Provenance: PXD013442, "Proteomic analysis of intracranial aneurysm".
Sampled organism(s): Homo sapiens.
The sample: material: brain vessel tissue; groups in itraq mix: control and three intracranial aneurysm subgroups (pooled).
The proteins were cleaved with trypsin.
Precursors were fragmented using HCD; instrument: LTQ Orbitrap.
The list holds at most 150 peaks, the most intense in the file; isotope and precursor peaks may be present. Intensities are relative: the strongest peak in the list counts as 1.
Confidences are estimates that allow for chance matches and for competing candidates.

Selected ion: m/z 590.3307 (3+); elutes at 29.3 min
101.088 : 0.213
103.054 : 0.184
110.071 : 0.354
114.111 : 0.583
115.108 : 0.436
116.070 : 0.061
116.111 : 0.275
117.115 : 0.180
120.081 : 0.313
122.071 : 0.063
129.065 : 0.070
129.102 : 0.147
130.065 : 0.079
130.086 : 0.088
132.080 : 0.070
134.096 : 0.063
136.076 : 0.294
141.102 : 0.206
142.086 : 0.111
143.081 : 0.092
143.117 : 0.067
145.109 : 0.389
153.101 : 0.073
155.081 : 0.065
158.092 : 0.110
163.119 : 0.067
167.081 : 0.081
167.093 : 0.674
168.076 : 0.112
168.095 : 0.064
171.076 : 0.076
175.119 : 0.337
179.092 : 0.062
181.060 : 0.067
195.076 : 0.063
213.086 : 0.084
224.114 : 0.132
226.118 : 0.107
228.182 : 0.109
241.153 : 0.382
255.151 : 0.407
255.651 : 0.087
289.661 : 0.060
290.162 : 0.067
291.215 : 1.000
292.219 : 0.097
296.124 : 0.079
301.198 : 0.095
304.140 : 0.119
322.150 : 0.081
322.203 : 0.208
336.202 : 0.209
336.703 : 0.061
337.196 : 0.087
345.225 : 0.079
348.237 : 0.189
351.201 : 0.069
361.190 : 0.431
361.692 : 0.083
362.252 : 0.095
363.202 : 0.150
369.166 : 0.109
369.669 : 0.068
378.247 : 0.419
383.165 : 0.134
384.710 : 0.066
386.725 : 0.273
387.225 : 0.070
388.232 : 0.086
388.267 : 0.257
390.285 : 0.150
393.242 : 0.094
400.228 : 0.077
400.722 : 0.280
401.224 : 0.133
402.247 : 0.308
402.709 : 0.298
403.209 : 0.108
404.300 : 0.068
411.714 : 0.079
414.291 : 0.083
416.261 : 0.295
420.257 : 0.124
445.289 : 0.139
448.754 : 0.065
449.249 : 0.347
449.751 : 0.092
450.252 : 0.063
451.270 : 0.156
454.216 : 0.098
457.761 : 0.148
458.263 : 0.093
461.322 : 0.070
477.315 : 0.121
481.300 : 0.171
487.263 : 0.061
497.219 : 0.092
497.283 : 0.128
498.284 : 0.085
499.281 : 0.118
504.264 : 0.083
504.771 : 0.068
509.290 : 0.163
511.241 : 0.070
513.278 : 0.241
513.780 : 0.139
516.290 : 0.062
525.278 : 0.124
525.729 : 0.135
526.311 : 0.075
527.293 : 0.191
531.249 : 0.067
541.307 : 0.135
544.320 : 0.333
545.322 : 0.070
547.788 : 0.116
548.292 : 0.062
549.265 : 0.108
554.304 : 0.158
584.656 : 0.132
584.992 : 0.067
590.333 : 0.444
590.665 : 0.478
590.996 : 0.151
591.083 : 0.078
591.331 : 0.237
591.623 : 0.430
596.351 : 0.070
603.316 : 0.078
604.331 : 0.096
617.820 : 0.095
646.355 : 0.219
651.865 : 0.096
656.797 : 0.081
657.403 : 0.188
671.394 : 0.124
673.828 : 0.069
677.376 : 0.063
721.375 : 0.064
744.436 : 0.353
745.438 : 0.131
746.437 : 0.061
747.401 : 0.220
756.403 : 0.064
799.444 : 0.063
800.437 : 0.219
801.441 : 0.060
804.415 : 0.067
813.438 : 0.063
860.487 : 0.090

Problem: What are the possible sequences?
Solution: (itraq4)-LRQEEPQSLQAAVR (0.99)

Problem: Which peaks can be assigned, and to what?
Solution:
- reporter, 114.111
- reporter, 115.108
- reporter, 116.111
- reporter, 117.115
- intact tag, 145.109
- y_1-NH3, 158.092
- y_1, 175.119
- b_4 2+, 336.202
- b_4 2+ iso1, 336.703
- y_3, 345.225
- b_5 2+, 400.722
- b_5 2+ iso1, 401.224
- b_2, 414.291
- y_4, 416.261
- b_6 2+, 449.249
- b_6 2+ iso1, 449.751
- b_6 2+ iso2, 450.252
- b_7 2+, 513.278
- b_7 2+ iso1, 513.780
- y_5-NH3, 527.293
- y_5, 544.320
- y_5 iso1, 545.322
- b_8-H2O 2+, 547.788
- b_8-H2O 2+ iso1, 548.292
- p-NH3 3+, 584.656
- p-NH3 3+ iso1, 584.992
- p 3+, 590.333
- p 3+ iso1, 590.665
- p 3+ iso2, 590.996
- p 3+ iso3, 591.331
- b_9-H2O 2+, 604.331
- y_6, 657.403
- b_4, 671.394
- y_7, 744.436
- y_7 iso1, 745.438
- y_7 iso2, 746.437
- y_13 2+, 756.403
- b_5, 800.437
- b_5 iso1, 801.441